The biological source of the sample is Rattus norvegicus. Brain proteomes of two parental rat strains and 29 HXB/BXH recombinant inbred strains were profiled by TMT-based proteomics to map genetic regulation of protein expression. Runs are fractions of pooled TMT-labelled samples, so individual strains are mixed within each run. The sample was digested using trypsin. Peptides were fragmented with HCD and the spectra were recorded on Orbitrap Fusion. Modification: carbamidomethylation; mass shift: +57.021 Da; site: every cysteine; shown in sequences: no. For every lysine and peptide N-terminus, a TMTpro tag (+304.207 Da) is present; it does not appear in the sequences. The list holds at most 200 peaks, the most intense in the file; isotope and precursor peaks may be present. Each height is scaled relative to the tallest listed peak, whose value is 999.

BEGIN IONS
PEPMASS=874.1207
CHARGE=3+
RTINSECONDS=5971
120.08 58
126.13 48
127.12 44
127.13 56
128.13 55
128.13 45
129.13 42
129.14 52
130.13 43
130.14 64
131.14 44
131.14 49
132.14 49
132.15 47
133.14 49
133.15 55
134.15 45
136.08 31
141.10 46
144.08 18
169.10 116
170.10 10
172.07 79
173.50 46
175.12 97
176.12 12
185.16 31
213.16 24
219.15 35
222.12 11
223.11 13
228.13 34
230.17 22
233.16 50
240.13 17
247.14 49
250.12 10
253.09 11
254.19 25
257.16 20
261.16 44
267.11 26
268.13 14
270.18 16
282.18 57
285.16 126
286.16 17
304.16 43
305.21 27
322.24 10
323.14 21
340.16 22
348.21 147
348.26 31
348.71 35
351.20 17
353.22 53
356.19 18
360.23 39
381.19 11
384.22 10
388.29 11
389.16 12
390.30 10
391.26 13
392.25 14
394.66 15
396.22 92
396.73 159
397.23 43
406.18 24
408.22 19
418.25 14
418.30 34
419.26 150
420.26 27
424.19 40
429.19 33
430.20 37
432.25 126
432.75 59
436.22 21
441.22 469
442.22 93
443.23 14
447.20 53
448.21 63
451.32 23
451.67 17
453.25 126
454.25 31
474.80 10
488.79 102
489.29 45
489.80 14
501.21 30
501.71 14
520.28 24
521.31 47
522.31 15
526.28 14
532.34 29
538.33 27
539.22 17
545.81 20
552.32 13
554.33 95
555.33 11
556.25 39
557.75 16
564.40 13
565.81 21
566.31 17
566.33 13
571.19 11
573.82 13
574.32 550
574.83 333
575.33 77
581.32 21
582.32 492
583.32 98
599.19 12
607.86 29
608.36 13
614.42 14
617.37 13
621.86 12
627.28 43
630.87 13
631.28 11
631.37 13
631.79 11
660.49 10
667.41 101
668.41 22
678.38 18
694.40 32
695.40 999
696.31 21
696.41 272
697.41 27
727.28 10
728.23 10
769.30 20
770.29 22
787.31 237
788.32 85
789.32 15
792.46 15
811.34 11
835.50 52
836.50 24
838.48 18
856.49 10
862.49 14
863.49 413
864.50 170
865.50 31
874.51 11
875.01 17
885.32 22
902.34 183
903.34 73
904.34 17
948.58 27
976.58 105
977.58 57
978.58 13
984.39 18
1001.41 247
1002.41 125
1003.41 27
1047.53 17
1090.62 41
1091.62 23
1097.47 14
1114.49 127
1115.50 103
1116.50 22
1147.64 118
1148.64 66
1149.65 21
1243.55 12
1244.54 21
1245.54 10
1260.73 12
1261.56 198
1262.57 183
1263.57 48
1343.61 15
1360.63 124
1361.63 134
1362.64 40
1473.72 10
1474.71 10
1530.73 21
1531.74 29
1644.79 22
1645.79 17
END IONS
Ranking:
1. NYLPAINGIVFLVDCADHER	high, 99%
Modified residues: only the fixed ones
Elemental formula: C111[13C]7H183N29[15N]2O34S
Calculated mass: 2619.3440 Da
Share of listed intensity explained: 74%
Backbone bonds with an ion: 19 of 19
Ions assigned:
695.40	b3
582.32	b2
441.22	y3
863.49	b5
696.41	b3 iso1
1001.41	y8
787.31	y6
1261.56	y10
1262.57	y10 iso1
902.34	y7
864.50	b5 iso1
419.26	b1
1361.63	y11 iso1
1114.49	y9
285.16	internal ING
453.25	internal PAING
1002.41	y8 iso1
1360.63	y11
1147.64	b8
169.10	internal PA
976.58	b6
1115.50	y9 iso1
667.41	a3
583.32	b2 iso1
175.12	y1
554.33	a2
442.22	y3 iso1
396.22	internal PAIN
788.32	y6 iso1
172.07	internal NG
903.34	y7 iso1
1148.64	b8 iso1
130.14	reporter ion
120.08	imm F
977.58	b6 iso1
282.18	internal LPA
127.13	reporter ion
133.15	reporter ion
128.13	reporter ion
129.14	reporter ion
835.50	a5
233.16	internal FL-CO
132.14	reporter ion
133.14	reporter ion
131.14	reporter ion
247.14	internal VF
1263.57	y10 iso2
126.13	reporter ion
132.15	reporter ion
141.10	internal PA-CO
128.13	reporter ion
134.15	reporter ion
131.14	reporter ion
127.12	reporter ion
261.16	internal FL
130.13	reporter ion
627.28	y5
304.16	y2
129.13	reporter ion
1090.62	b7
1362.64	y11 iso2
424.19	y3-NH3
360.23	internal IVF
556.25	y4
219.15	internal VF-CO
228.13	internal IN
865.50	b5 iso2
136.08	imm Y
185.16	internal IV-CO
454.25	internal PAING iso1
501.21	y8^2+
1531.74	y13 iso1
1003.41	y8 iso2
697.41	b3 iso2
305.21	cleaved tag
948.58	a6
420.26	b1 iso1
267.11	internal HE
836.50	a5 iso1
213.16	internal IV
1091.62	b7 iso1
770.29	y6-NH3
1116.50	y9 iso2
1644.79	y14
885.32	y7-NH3
668.41	a3 iso1
1244.54	y10-NH3
1149.65	b8 iso2
1530.73	y13
769.30	y6-H2O
678.38	b3-NH3
144.08	internal NG-CO
984.39	y8-NH3
356.19	internal AING
904.34	y7 iso2
1645.79	y14 iso1
539.22	y4-NH3
286.16	internal ING iso1
451.67	y7^2+
557.75	y9^2+
270.18	internal GIV
789.32	y6 iso2
1343.61	y11-NH3
792.46	b4
501.71	y8^2+ iso1
1097.47	y9-NH3
443.23	y3 iso2
978.58	b6 iso2
391.26	a1
566.33	internal PAINGI
1243.55	y10-H2O
176.12	y1 iso1
1260.73	b9
631.28	y10^2+
555.33	a2 iso1
631.79	y10^2+ iso1
253.09	internal DH
1473.72	y12
384.22	internal NGIV
1245.54	y10-NH3 iso1
170.10	internal PA iso1
1474.71	y12 iso1